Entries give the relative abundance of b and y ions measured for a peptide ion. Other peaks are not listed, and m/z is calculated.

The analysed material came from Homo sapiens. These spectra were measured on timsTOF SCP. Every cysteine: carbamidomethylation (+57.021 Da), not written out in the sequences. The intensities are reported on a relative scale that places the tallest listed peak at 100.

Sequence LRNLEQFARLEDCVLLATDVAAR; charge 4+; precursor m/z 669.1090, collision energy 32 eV
{317.193, 60} "y3"
{384.235, 50} "b3"
{416.262, 74} "y4"
{531.289, 100} "y5"
{564.817, 24} "b9++"
{626.362, 31} "b5"
{632.336, 84} "y6"
{703.373, 81} "y7"
{743.394, 80} "b12++"
{816.457, 58} "y8"
{823.409, 62} "b13++"
{872.944, 42} "b14++"

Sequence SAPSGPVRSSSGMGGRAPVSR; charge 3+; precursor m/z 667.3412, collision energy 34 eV
{265.158, 51} "y5++"
{400.183, 38} "b5"
{458.272, 100} "y4"
{529.309, 43} "y5"
{581.293, 45} "y12++"
{624.809, 74} "y13++"
{736.357, 38} "b16++"
{771.876, 39} "b17++"
{913.452, 42} "b20++"
{921.474, 40} "y19++"
{1248.611, 31} "y13"

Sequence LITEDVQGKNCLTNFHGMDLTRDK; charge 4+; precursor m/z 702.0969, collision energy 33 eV
{227.175, 75} "b2"
{418.241, 58} "y3"
{519.289, 46} "y4"
{536.764, 100} "y9++"
{572.293, 26} "b5"
{610.298, 56} "y10++"
{632.373, 87} "y5"
{667.320, 50} "y11++"
{671.361, 30} "b6"
{686.350, 24} "b12++"
{717.843, 62} "y12++"
{747.400, 42} "y6"
{774.385, 16} "y13++"
{854.401, 39} "y14++"
{878.440, 10} "y7"
{935.461, 50} "y8"
{975.470, 54} "y16++"
{1003.980, 83} "y17++"
{1068.010, 64} "y18++"
{1072.520, 22} "y9"

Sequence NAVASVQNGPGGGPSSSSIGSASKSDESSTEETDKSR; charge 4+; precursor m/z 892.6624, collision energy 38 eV
{285.156, 72} "b3"
{356.193, 35} "b4"
{368.185, 72} "y6++"
{390.246, 71} "y3"
{443.225, 78} "b5"
{483.230, 57} "y8++"
{542.293, 82} "b6"
{606.321, 29} "y5"
{670.352, 81} "b7"
{735.363, 83} "y6"
{735.813, 100} "y13++"
{784.395, 76} "b8"
{841.416, 79} "b9"
{864.406, 51} "y7"
{878.895, 97} "y16++"
{922.411, 82} "y17++"
{950.922, 96} "y18++"
{1052.485, 69} "y9"
{1052.512, 49} "b12"
{1094.496, 12} "y21++"

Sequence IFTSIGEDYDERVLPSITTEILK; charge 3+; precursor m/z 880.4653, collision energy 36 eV
{260.197, 16} "y2"
{261.160, 31} "b2"
{362.207, 20} "b3"
{373.281, 26} "y3"
{449.239, 40} "b4"
{501.298, 100} "y9++"
{557.840, 46} "y10++"
{562.324, 17} "b5"
{603.371, 17} "y5"
{619.345, 37} "b6"
{685.424, 37} "y12++"
{704.419, 10} "y6"
{749.946, 29} "y13++"
{763.362, 32} "b13++"
{817.503, 52} "y7"
{819.904, 33} "b14++"
{888.991, 43} "y15++"
{1001.588, 15} "y9"
{1039.536, 23} "y18++"
{1096.078, 20} "y19++"
{1114.672, 12} "y10"
{1190.600, 10} "b21++"

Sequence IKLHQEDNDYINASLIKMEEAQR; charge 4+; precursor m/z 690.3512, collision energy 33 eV
{374.215, 30} "y3"
{382.174, 44} "y6++"
{432.732, 55} "b7++"
{446.221, 47} "y7++"
{489.754, 23} "b8++"
{492.329, 32} "b4"
{502.763, 21} "y8++"
{503.257, 47} "y4"
{547.267, 100} "b9++"
{602.821, 31} "y10++"
{620.388, 27} "b5"
{628.799, 51} "b10++"
{632.300, 27} "y5"
{638.340, 47} "y11++"
{685.341, 54} "b11++"
{695.361, 67} "y12++"
{742.362, 26} "b12++"
{749.430, 31} "b6"
{751.903, 30} "y13++"
{763.340, 31} "y6"
{821.397, 29} "b14++"
{833.435, 28} "y14++"
{864.457, 17} "b7"
{891.435, 25} "y7"
{934.481, 37} "b16++"
{1004.519, 18} "y8"
{1093.527, 28} "b9"
{1117.603, 16} "y9"

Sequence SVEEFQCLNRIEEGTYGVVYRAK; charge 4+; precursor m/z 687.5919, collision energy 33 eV
{316.150, 66} "b3"
{318.695, 49} "y5++"
{368.229, 43} "y6++"
{374.251, 38} "y3"
{396.740, 59} "y7++"
{445.193, 36} "b4"
{478.272, 30} "y8++"
{537.314, 12} "y4"
{557.306, 14} "y10++"
{621.828, 20} "y11++"
{632.293, 12} "b10++"
{636.383, 100} "y5"
{735.451, 25} "y6"
{742.891, 21} "y13++"
{792.473, 52} "y7"
{820.941, 19} "y14++"
{877.963, 29} "y15++"
{934.505, 32} "y16++"
{955.536, 36} "y8"
{1014.520, 31} "y17++"
{1056.584, 5} "y9"
{1152.084, 38} "y19++"

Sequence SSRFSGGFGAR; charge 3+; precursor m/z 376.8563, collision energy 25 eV
{246.156, 33} "y2"
{303.178, 100} "y3"
{331.172, 33} "b3"
{450.246, 25} "y4"
{477.725, 36} "b10++"
{478.241, 28} "b4"
{507.267, 31} "y5"
{521.265, 41} "y10++"
{564.289, 67} "y6"
{565.273, 12} "b5"
{622.294, 54} "b6"
{651.321, 51} "y7"
{679.316, 100} "b7"
{798.389, 10} "y8"

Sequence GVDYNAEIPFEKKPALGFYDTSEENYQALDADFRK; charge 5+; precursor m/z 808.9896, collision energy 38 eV
{272.124, 76} "b3"
{435.187, 44} "b4"
{450.282, 69} "y3"
{468.251, 37} "y8++"
{532.280, 70} "y9++"
{565.309, 46} "y4"
{613.812, 50} "y10++"
{620.267, 50} "b6"
{636.346, 35} "y5"
{670.833, 43} "y11++"
{735.355, 53} "y12++"
{749.310, 21} "b7"
{751.373, 29} "y6"
{794.904, 100} "b14++"
{799.876, 49} "y13++"
{843.392, 37} "y14++"
{862.394, 31} "b8"
{864.457, 37} "y7"
{893.916, 30} "y15++"
{915.475, 63} "b17++"
{935.495, 37} "y8"
{1032.961, 50} "y17++"
{1063.553, 19} "y9"
{1226.616, 35} "y10"

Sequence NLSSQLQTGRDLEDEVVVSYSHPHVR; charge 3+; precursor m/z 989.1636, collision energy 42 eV
{315.166, 34} "b3"
{411.246, 23} "y3"
{448.230, 100} "y7++"
{491.746, 26} "y8++"
{508.299, 45} "y4"
{530.257, 36} "b5"
{590.815, 25} "y10++"
{600.802, 32} "b11++"
{643.341, 28} "b6"
{645.358, 35} "y5"
{704.870, 46} "y12++"
{732.390, 23} "y6"
{826.905, 41} "y14++"
{843.900, 39} "b15++"
{893.434, 15} "b16++"
{895.453, 21} "y7"
{942.969, 28} "b17++"
{982.485, 48} "y8"
{1081.554, 29} "y9"